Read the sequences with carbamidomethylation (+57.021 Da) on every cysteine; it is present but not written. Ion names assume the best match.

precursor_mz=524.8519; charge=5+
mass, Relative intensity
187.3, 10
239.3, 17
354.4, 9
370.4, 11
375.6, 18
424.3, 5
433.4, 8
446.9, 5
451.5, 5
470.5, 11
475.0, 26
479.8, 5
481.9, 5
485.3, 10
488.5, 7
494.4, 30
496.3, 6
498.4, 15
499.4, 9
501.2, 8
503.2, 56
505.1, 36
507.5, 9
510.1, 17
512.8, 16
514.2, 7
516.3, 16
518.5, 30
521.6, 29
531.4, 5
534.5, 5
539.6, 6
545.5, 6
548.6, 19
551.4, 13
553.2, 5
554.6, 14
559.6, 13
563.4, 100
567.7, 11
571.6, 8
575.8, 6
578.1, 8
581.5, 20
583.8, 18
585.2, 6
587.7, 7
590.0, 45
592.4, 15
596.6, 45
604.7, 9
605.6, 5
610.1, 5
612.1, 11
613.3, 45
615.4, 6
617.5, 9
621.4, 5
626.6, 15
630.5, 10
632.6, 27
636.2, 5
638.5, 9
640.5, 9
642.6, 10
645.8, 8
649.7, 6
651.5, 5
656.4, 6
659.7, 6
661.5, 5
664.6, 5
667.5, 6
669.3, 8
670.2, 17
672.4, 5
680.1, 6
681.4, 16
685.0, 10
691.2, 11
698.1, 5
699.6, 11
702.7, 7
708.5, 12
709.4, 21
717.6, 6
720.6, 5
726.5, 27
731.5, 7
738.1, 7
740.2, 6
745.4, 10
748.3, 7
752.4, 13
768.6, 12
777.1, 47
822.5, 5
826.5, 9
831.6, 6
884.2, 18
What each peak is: 581.5 y4; 777.1 y12^2; 518.5 y12^3; 884.2 y14^2 +DV; 590.0 y14^3; 239.3 b2 +TH; 370.4 b3 +M; 498.4 b4 +Q; 613.3 b5 +D; 642.6 b11^2; 699.6 b12^2 +N; 709.4 b6-NH3; 708.5 b6-H2O or y17^3; 726.5 b6 or y11^2; 826.5 y13^2 or a7; 521.6 prec-H2O^5
Leading candidate: THMQDLKDVTNNVHYENYRSR
Confidence: 0.99
Modifications: none; Error: -0.7 ppm; Matched intensity: 27%; Bond coverage: 9 of 20; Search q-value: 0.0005; Species: Pogona vitticeps; Measured neutral mass: 2619.223 Da; Residues the ladder does not order: T1-H2, L6-K7, D8-V9, T10-N11, V13-N17, Y18-R21

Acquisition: Species sampled: Pogona vitticeps. Tissue homogenized in RIPA buffer with protease inhibitors, trypsin digestion, nanoLC C18 60 min gradient, Orbitrap Fusion Lumos positive DDA, HCD with ion-trap MS2, label-free quantification, Mascot search. Protein cleavage by trypsin. Measurements were performed with Orbitrap Fusion Lumos as the instrument. Fragment tolerance: 0.5 m/z.